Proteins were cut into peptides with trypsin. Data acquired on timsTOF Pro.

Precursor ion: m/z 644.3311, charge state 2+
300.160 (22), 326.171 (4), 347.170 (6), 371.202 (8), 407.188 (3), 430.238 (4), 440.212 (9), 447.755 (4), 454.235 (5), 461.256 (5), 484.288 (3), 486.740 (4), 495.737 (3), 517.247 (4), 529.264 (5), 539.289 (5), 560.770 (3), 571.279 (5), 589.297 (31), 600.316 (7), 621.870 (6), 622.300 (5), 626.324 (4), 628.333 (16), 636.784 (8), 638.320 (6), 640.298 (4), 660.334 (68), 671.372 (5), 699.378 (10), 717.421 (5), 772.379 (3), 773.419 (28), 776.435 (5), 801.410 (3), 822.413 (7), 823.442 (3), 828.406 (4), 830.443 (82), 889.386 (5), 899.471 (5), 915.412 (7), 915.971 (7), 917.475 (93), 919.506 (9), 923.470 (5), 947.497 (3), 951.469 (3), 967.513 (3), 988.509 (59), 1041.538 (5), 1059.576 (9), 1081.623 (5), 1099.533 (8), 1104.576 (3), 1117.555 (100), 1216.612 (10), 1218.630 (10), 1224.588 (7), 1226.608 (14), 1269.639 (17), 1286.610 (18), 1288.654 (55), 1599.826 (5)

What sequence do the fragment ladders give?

The neutral mass calculated from the precursor m/z 644.3311 and charge 2+ is 1286.648 Da.

y ladder from the C-terminus, baseline water + proton = 19.018:
y? 347.170: +328.152 = a gap, not read here
y? 589.297: +242.127 = a mass that would fit E + L/I, or K + N
y? 660.334: +71.037 = A
y? 773.419: +113.085 = L/I
y? 830.443: +57.024 = G
y? 917.475: +87.032 = S
y? 988.509: +71.034 = A
y? 1117.555: +129.046 = E
y? 1216.612: +99.057 = V
Intact peptide (MH+) less the final y ion: 71.04 = A

In the b series, reading runs from the N-terminus and begins at a proton (1.007):
b? 300.160: +299.153 = a mass that would fit L/I + W
b? 628.333: +328.173 = a gap, not read here
b? 699.378: +71.045 = A
b? 828.406: +129.028 = E

Joining the ladders at b 828.406 and y 347.170: 113.09 = L/I

Result: AVEASGLAEL<328.152>, incomplete where a mass is shown. Mass does not tell L from I, so L stands for either.

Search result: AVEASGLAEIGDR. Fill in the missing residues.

GDR weighs 328.150, for the gap of 328.152.
Its calculated mass is 1286.647 Da, and the precursor gives 1286.648.

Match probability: 99%
Labelled peaks:
y3: 347.170
y5: 589.297
y6: 660.334
y7: 773.419
y8: 830.443
y9: 917.475
y10: 988.509
y11: 1117.555
y12: 1216.612
b3: 300.160
b7: 628.333
b8: 699.378
b9: 828.406
y5-H2O: 571.279
y9-H2O: 899.471
y11-H2O: 1099.533
b5-H2O: 440.212
a8: 671.372